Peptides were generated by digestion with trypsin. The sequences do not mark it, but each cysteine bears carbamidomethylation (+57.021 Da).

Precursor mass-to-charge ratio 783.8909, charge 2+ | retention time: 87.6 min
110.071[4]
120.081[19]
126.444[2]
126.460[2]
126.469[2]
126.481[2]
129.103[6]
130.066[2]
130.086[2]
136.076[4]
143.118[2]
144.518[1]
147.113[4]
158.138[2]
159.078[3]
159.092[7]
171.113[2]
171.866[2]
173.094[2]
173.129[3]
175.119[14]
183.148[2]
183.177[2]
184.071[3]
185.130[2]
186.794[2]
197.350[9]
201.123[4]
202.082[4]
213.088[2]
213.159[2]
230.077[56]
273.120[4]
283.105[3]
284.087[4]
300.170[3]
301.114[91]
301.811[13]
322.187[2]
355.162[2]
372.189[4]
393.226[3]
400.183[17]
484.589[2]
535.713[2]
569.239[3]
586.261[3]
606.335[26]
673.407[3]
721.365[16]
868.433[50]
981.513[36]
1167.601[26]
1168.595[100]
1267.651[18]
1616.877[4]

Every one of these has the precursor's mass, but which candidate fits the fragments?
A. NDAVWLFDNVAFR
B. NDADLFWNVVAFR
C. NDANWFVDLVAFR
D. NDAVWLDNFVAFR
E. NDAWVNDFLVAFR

A = NDAVWLFDNVAFR.

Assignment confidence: 99%
Labelled peaks:
175.119 y1
322.187 y2
393.226 y3
606.335 y5
721.365 y6
868.433 y7
981.513 y8
1167.601 y9
230.077 b2
301.114 b3
400.183 b4
586.261 b5
283.105 b3-H2O
284.087 b3-NH3
569.239 b5-NH3
202.082 a2
273.120 a3
372.189 a4
143.118 int AV-CO
171.113 int AV
300.170 int WL
120.081 imm F
159.092 imm W